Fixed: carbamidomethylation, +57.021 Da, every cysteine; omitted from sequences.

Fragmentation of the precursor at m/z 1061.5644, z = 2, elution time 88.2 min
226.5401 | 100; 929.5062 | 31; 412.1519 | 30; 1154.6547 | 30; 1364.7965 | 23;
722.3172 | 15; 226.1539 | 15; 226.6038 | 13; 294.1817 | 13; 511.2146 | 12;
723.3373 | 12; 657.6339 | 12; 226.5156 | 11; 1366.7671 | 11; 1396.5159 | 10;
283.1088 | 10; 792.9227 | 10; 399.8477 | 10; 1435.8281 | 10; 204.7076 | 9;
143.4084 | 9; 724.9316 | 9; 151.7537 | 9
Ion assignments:
- y2, 294.1817
- b15++, 792.9227
- b11, 1154.6547
Assignment: IIHPPSPGIEIDVDTFPFK
Match probability: 0.60

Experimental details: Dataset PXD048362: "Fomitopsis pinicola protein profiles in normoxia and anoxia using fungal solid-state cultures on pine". Source species: Fomitopsis pinicola. Digest: trypsin. Mass spectrometer used: Orbitrap Exploris 480.